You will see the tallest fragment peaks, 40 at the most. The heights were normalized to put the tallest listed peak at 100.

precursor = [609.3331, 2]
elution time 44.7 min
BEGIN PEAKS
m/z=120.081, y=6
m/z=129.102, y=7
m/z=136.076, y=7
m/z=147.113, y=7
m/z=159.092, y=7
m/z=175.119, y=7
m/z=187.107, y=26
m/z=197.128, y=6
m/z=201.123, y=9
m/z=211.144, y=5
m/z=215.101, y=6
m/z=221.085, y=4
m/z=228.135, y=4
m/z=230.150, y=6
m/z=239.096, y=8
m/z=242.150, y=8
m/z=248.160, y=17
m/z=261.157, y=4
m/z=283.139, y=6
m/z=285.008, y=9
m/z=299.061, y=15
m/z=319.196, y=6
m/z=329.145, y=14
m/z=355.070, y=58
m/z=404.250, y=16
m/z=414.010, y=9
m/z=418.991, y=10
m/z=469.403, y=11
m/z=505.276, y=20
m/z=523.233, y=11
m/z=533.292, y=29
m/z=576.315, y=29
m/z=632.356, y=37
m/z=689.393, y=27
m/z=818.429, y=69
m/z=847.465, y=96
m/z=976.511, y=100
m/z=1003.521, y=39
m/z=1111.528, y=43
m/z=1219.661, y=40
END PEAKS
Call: AAVESAIAWATK [probable]
Mods: none; Chemical formula: C55H88N14O17; Monoisotopic mass: 1216.6452 Da; Intensity explained: 39%; Bond coverage: 8 of 11; Protein: Rubisco LSMT substrate-binding domain-containing protein (CHLRE_16g661350v5, A0A2K3CTJ0); Protein positions: 39-50; Precursor neutral mass: 1216.652 Da; Order not fixed by the main ion series: A1-V3, S5-A6
Ions assigned: y1-H2O = 129.102; y1 = 147.113; immonium W = 159.092; y2-H2O = 230.150; b3 = 242.150; y2 = 248.160; y3 = 319.196; y4 = 505.276; y5 = 576.315; y6 = 689.393; y8 = 847.465; y9 = 976.511
Another precursor seems to contribute: DVNAWVEGVTK (2+, m/z 609.31): b2 = 215.101; b3 = 329.145; y4 = 404.250; y5 = 533.292; y9 = 1003.521

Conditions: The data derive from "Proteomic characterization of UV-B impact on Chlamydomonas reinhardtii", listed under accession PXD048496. Taxon: Chlamydomonas reinhardtii. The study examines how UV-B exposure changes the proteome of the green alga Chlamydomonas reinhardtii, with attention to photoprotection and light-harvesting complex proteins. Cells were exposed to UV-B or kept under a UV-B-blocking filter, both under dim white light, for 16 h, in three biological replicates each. The sample was digested using trypsin. Run on Q Exactive HF.